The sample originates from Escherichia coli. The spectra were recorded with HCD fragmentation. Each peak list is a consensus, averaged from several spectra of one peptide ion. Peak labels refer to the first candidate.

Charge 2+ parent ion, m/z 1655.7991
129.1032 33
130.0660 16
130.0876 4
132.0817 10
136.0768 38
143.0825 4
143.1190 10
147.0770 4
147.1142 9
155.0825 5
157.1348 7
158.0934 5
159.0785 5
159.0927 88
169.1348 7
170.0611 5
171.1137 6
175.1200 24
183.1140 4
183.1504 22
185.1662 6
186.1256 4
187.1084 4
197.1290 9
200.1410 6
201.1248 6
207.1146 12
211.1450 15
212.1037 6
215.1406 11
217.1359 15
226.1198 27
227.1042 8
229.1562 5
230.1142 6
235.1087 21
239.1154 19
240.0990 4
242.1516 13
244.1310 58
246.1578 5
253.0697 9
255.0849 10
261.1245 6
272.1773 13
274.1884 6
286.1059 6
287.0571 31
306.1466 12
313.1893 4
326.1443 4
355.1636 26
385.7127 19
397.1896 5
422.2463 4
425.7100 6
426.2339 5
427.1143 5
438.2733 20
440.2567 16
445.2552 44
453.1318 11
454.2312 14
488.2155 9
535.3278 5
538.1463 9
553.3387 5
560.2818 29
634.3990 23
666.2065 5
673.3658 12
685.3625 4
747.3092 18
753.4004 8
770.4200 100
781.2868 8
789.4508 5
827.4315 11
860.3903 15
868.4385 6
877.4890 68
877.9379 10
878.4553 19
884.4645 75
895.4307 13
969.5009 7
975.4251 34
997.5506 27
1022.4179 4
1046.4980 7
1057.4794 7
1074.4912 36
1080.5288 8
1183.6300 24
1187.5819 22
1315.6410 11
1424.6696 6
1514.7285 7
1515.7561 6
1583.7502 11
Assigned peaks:
m/z 175.1200: y1 +R
m/z 246.1578: y2 +A
m/z 445.2552: y4 +AQ
m/z 560.2818: y5 +D
m/z 673.3658: y6 +I
m/z 770.4200: y7 +P
m/z 884.4645: y8 +N
m/z 997.5506: y9 +I
m/z 1183.6300: y10 +W
m/z 239.1154: b2 +TH
m/z 326.1443: b3 +S
m/z 747.3092: b7
m/z 860.3903: b8 +I
m/z 975.4251: b9 +D
m/z 1074.4912: b10 +V
m/z 1187.5819: b11 +L
m/z 1315.6410: b12 +Q
m/z 1514.7285: b14 +QA
m/z 158.0934: y1-NH3
m/z 753.4004: y7-NH3
m/z 1424.6696: b25-H2O^2
m/z 1046.4980: a10
m/z 183.1504: internal PI-CO
m/z 211.1450: internal PI
m/z 212.1037: internal NP
m/z 226.1198: internal PQ
m/z 242.1516: internal LQ
m/z 355.1636: internal PQE
m/z 438.2733: internal INPI
m/z 454.2312: internal PQEV
m/z 136.0768: Y immonium
m/z 159.0927: W immonium
m/z 1515.7561: b14 isotope
Best match: THSSYGNIDVLQQAC[+57.0215]PQEVWINPIDAQAR
Confidence: very strong
Mods: carbamidomethylation on C15
Chemical formula: C143H220N42O47S
Calculated monoisotopic mass: 3309.5837 Da
Taxon: Escherichia coli